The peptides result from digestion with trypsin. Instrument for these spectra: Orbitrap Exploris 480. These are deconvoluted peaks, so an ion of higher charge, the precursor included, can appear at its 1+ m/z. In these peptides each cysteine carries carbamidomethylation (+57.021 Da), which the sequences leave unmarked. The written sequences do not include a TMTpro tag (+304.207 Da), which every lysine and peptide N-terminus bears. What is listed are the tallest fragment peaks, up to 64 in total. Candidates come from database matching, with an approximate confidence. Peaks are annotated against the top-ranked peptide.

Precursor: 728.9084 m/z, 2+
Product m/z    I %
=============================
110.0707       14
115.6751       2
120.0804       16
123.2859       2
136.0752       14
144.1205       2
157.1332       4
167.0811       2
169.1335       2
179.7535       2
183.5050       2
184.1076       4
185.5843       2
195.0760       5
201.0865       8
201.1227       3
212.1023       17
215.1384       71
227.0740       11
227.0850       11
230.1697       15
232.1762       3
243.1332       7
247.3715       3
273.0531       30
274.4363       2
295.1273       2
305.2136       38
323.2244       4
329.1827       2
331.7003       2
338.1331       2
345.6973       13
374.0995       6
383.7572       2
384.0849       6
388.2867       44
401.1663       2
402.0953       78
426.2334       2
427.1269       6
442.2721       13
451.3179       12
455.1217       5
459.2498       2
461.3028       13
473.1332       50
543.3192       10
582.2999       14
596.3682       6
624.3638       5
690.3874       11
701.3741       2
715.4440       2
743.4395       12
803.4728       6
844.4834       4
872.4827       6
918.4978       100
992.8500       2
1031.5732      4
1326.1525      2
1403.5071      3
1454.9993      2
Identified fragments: 110.0707 immonium H; 120.0804 immonium F; 215.1384 y2; 305.2136 cleaved tag; 329.1827 y3; 426.2334 y4; 442.2721 b1; 543.3192 b2; 690.3874 b3; 803.4728 b4; 918.4978 b5; 1031.5732 b6
Call: HTFIDIPNPV
Reliability: confident, 99%
Mods: only the fixed ones; Calculated monoisotopic mass: 1455.8047 Da; Intensity explained: 38%; Order taken from the database: P9-V10